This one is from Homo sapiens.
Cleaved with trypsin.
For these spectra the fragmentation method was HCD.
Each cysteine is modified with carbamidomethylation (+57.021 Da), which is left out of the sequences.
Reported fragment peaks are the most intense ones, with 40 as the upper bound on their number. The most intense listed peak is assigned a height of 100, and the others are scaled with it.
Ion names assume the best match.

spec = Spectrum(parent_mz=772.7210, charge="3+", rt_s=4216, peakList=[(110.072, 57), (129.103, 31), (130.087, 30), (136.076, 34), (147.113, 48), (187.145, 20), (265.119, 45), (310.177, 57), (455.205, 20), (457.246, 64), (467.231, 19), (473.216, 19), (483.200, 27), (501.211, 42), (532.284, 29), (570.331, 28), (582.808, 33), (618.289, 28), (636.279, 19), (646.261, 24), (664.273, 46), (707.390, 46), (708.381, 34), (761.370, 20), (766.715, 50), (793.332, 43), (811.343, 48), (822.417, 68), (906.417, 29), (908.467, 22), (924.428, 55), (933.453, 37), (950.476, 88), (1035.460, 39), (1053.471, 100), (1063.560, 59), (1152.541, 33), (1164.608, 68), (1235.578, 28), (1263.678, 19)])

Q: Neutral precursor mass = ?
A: 2315.141 Da. Working: subtract the proton mass 1.00728 from the m/z, then multiply by 3.

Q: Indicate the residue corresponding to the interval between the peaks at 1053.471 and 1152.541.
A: Here the gap is 99.070, a match for valine (V) with its residue mass of 99.068.

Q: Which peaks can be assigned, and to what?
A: {"147.113": "y1 +K", "310.177": "y2 +Y", "457.246": "y3 +F", "570.331": "y4 +I", "707.390": "y5 +H", "822.417": "y6 +D", "950.476": "y7 +Q", "1063.560": "y8 +L", "532.284": "y8^2", "1164.608": "y9 +T", "582.808": "y9^2", "1263.678": "y10 +V", "908.467": "y14^2", "501.211": "b4", "664.273": "b5 +Y", "811.343": "b6 +F", "924.428": "b7 +L", "1053.471": "b8 +E", "1152.541": "b9 +V", "129.103": "y1-H2O", "130.087": "y1-NH3", "933.453": "y7-NH3", "467.231": "y7-NH3^2", "483.200": "b4-H2O", "646.261": "b5-H2O", "793.332": "b6-H2O", "906.417": "b7-H2O", "1035.460": "b8-H2O", "1235.578": "b10-H2O", "618.289": "b10-H2O^2", "265.119": "a2", "473.216": "a4", "636.279": "a5", "766.715": "precursor-H2O^3", "110.072": "immonium H", "136.076": "immonium Y"}

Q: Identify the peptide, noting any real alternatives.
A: EYAHYFLEVTLQDHIFYK
Conf.: 0.99
Also possible: nothing close